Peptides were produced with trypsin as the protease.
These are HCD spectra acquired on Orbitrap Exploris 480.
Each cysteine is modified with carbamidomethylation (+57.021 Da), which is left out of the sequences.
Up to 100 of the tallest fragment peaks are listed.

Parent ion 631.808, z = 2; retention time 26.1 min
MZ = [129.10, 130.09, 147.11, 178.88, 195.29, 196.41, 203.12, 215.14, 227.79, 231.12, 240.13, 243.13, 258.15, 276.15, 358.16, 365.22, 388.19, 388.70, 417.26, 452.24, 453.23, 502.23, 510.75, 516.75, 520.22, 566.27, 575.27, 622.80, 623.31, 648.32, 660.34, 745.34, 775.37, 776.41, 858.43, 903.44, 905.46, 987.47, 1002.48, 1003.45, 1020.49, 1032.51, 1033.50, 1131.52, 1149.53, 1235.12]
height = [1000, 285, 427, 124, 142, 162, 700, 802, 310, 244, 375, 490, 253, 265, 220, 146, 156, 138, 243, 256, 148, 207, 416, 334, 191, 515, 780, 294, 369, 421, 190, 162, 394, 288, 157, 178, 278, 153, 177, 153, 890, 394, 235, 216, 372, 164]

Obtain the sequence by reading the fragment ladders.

The precursor is at m/z 631.808, its charge is 2+, and its neutral mass is 1261.601 Da.

y ions read from the C-terminal end; the starting point is water plus a proton (19.018):
y1 147.11: +128.09 = K
y2 276.15: +129.04 = E
y4 520.22: +244.07 = a gap (could be D + E, or M(+15.99) + P, in either order)
y5 648.32: +128.10 = K
y6 776.41: +128.09 = K
y7 905.46: +129.05 = E
y8 1020.49: +115.03 = D
y9 1149.53: +129.04 = E
From the end of the y ladder to the whole peptide (MH+): 113.08 = L/I

The b ladder begins at 1.007 (a proton) and is read from the N-terminus:
b2 243.13: +242.12 = a gap (could be E + L/I, or K + N, in either order)
b3 358.16: +115.03 = D
b 858.43: +500.27 = an open gap
b 987.47: +129.04 = E
MH+ minus water minus the last b ion: 257.13 = a gap (could be A + W, or E + K, in either order)

b 858.43 plus y 520.22 differs from the neutral mass plus two protons by 115.03 = D

The peptide assignment is IEDEKKDEEK, for which the calculated mass is 1261.604 Da. The masses do not tell L from I, so that choice is not read from the ladders.

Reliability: very high
Assigned peaks: 129.10 is y1-H2O, 130.09 is y1-NH3, 147.11 is y1, 215.14 is a2, 243.13 is b2, 258.15 is y2-H2O, 276.15 is y2, 358.16 is b3, 388.70 is y6^2, 453.23 is y7^2, 502.23 is y8-NH3^2, 510.75 is y8^2, 520.22 is y4, 566.27 is y9-H2O^2, 575.27 is y9^2, 622.80 is parent-H2O^2, 623.31 is parent-NH3^2, 648.32 is y5, 776.41 is y6, 858.43 is b7, 905.46 is y7, 987.47 is b8, 1002.48 is y8-H2O, 1003.45 is y8-NH3, 1020.49 is y8, 1131.52 is y9-H2O, 1149.53 is y9